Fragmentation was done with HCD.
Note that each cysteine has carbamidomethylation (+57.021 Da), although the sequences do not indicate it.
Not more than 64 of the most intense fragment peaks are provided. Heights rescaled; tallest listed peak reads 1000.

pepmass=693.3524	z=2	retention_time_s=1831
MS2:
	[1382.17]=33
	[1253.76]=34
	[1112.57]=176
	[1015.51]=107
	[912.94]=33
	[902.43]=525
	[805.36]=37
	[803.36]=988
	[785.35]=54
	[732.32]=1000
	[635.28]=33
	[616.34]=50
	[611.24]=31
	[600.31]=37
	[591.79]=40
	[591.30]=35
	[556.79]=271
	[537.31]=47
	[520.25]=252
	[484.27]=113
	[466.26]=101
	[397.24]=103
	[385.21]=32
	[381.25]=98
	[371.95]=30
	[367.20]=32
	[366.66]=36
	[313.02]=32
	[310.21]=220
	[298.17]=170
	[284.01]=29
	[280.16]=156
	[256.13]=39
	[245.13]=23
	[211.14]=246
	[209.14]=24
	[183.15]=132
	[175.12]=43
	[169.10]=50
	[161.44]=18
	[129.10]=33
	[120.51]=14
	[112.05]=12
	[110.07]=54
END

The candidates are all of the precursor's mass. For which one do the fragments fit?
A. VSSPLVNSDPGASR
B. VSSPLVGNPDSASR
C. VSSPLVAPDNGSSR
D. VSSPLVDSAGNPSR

C, which is VSSPLVAPDNGSSR.

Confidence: 0.99
Matched peaks:
169.10: b2-H2O+
175.12: y1+
183.15: int(PL-CO)
211.14: int(PL)
245.13: y2-NH3+
256.13: b3-H2O+
280.16: int(SPL-H2O)
298.17: int(SPL)
310.21: int(PLV)
366.66: y7++
381.25: int(PLVA)
385.21: int(SSPL)
397.24: int(SPLV)
466.26: b5-H2O+
484.27: b5+
520.25: y5+
556.79: y11++
591.30: y12-H2O++
591.79: y12-NH3++
600.31: y12++
635.28: y6+
732.32: y7+
785.35: y8-H2O+
803.36: y8+
902.43: y9+
1015.51: y10+
1112.57: y11+